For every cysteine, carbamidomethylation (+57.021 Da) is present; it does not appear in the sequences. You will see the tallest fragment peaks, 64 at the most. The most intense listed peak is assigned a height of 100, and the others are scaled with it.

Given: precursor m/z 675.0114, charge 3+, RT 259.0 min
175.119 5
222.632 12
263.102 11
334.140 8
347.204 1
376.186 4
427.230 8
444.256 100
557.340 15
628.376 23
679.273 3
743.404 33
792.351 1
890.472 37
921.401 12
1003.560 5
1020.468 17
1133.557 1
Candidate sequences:
* LGFMDDLEVIFDAIPATR (prob. 0.99)
Modifications: none; Formula: C92H143N21O28S; Calculated monoisotopic mass: 2022.0132 Da; Error: -0.4 ppm; Share of listed intensity explained: 100%; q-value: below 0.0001
Explained peaks:
| m/z | ion |
|---|---|
| 175.119 | y(1) |
| 222.632 | y(4)^2 |
| 263.102 | int. FD |
| 334.140 | int. FDA |
| 347.204 | y(3) |
| 376.186 | int. IFD |
| 427.230 | y(4)-17 |
| 444.256 | y(4) |
| 557.340 | y(5) |
| 628.376 | y(6) |
| 679.273 | b(6) |
| 743.404 | y(7) |
| 792.351 | b(7) |
| 890.472 | y(8) |
| 921.401 | b(8) |
| 1003.560 | y(9) |
| 1020.468 | b(9) |
| 1133.557 | b(10) |

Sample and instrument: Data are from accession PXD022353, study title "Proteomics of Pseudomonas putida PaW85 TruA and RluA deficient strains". Species of origin: Pseudomonas putida KT2440. Conditions of this sample: strain: PaW85 (KT2440 isogenic); material: whole cells; genotype: wild type; medium: M9 glucose + casamino acids; time: mid-log phase. Peptides were produced with trypsin as the protease. Note that the instrument was LTQ Orbitrap XL.